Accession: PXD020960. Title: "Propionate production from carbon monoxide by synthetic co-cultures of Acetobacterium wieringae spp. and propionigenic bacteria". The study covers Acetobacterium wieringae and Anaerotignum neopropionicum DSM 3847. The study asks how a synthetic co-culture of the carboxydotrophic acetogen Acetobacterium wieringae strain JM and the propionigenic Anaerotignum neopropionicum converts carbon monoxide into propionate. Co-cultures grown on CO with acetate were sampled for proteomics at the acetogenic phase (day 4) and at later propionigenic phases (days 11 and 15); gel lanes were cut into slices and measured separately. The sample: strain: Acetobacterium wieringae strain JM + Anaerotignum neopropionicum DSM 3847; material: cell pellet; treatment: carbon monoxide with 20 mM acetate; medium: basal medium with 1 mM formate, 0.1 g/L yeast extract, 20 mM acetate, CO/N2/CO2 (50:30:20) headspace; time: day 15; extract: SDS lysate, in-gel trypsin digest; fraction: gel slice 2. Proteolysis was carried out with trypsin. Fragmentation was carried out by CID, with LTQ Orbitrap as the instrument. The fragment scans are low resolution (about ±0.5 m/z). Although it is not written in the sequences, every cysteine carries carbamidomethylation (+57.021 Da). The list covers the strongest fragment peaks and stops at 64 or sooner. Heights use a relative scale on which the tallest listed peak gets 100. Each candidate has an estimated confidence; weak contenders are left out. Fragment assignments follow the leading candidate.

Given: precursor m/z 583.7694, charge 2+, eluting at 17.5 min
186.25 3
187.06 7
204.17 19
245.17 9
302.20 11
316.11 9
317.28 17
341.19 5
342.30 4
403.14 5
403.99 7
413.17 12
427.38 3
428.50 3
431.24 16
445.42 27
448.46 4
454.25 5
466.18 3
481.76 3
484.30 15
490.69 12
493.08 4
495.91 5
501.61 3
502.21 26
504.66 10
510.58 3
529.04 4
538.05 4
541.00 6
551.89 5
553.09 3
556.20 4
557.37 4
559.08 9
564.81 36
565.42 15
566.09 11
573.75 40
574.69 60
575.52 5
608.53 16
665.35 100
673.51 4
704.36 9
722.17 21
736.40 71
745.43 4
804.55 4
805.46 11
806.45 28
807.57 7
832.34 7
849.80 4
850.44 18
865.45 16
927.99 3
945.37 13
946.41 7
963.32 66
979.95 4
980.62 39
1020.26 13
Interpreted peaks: y(2) = 204.17, y(3) = 317.28, y(4) = 445.42, y(5) = 608.53, y(6) = 665.35, y(7) = 736.40, y(8) = 865.45, y(9) = 980.62, y(9)^2 = 490.69, b(3) = 302.20, b(4) = 431.24, b(5) = 502.21, b(6) = 559.08, b(7) = 722.17, b(8) = 850.44, b(9) = 963.32, b(10) = 1020.26, y(2)-18 = 186.25, y(4)-18 = 427.38, b(4)-18 = 413.17, b(5)-18 = 484.30, b(7)-18 = 704.36, b(8)-18 = 832.34, b(9)-18 = 945.37, a(4) = 403.14, p-18^2 = 574.69
Top candidate: GEDEAGYQIGK 99%
Modifications: none
Formula: C49H75N13O20
Monoisotopic mass: 1165.5251 Da
Mass error: -0.8 ppm
Matched intensity: 68%
Backbone bonds with an ion: 9 of 10
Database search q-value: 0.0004
Species: Anaerotignum neopropionicum
Precursor neutral mass: 1165.524 Da
Order not shown by the fragments: G1-E2